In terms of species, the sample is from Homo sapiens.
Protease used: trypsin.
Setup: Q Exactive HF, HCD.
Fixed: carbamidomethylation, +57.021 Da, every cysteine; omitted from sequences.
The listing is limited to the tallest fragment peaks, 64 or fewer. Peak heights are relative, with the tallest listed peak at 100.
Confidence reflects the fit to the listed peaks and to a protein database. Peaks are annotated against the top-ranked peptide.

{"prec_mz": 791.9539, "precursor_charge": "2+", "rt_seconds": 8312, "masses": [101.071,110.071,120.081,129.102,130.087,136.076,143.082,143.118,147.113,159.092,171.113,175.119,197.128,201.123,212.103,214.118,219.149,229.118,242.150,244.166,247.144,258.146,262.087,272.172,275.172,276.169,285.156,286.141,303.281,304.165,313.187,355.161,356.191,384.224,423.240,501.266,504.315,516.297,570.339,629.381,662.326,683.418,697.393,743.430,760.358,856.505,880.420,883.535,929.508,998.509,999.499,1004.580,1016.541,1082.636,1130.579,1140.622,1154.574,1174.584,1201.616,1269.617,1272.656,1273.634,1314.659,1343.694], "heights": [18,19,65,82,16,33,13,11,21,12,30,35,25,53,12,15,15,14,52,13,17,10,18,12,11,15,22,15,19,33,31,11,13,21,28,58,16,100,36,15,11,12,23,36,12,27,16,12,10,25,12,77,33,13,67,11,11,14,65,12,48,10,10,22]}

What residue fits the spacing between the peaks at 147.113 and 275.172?
The gap comes to 128.059. The residue that fits is glutamine (Q), residue mass 128.059.

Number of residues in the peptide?
Its length is 14 residues.

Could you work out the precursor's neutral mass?
1581.893 Da, i.e. (m/z − 1.00728) × 2.

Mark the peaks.
y1 = 147.113 | y2 = 275.172 | y4 = 501.266 | y6 = 697.393 | y9 = 1004.580 | b2 = 247.144 | b3 = 304.165 | b10 = 1082.636 | y1-H2O = 129.102 | y1-NH3 = 130.087 | y2-NH3 = 258.146 | a2 = 219.149 | a3 = 276.169 | PEQ internal = 355.161 | PPIPV internal = 504.315 | imm(Q) = 101.071 | imm(F) = 120.081

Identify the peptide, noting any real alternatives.
VFGFKPPIPVPEQK
P(correct): 0.99
Could also be: none found

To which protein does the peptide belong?
Glucose 1,6-bisphosphate synthase (PGM2L1, Q6PCE3), residues 279 to 292.